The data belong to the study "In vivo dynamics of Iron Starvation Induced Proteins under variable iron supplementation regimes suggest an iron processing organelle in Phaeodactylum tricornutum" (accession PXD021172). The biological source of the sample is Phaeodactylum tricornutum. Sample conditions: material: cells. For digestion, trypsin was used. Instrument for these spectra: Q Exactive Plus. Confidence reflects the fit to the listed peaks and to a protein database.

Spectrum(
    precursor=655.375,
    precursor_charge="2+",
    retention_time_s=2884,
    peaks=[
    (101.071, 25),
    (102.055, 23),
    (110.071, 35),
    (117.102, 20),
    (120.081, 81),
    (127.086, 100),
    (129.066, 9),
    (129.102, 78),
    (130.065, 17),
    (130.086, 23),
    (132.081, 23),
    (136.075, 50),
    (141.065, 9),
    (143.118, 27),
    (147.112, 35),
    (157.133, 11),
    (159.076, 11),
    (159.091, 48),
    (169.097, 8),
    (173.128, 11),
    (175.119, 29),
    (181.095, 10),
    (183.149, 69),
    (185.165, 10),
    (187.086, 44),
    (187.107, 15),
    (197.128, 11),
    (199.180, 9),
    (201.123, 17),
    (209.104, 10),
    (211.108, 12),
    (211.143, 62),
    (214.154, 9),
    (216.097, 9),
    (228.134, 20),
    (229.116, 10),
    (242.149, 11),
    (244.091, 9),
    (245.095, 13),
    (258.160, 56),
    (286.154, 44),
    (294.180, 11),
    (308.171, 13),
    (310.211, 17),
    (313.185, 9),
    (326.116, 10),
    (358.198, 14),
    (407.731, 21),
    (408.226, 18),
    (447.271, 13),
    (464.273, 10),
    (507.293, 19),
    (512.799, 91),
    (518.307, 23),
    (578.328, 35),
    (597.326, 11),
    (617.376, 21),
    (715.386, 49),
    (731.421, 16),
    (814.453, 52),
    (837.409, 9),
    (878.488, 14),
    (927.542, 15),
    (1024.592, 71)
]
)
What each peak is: 110.071 Imm-H, 120.081 Imm-F, 129.102 y1-H2O, 130.086 y1-NH3, 147.112 y1, 159.091 Imm-W, 183.149 int. PI-CO, 209.104 int. HA, 211.143 int. PI, 258.160 a2, 286.154 b2, 294.180 y2, 308.171 int. VHA, 310.211 int. PIV, 358.198 y6++, 407.731 y7++, 408.226 y3, 447.271 int. PIVH, 464.273 y8++, 507.293 y4, 512.799 y9++, 518.307 int. PIVHA, 578.328 y5, 597.326 y10-NH3++, 617.376 int. PIVHAV, 715.386 y6, 814.453 y7, 927.542 y8, 1024.592 y9
ID: VWPIVHAVNFK - almost certain, 99%
Modifications: none; Chemical formula: C65H96N16O13; Explained intensity: 62%; Bonds covered: 9 of 10; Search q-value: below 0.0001; Source protein: Uncharacterized protein (PTTT1_LOCUS11382, A0A8J9S2M5); Location: 88-98; Measured neutral mass: 1308.735 Da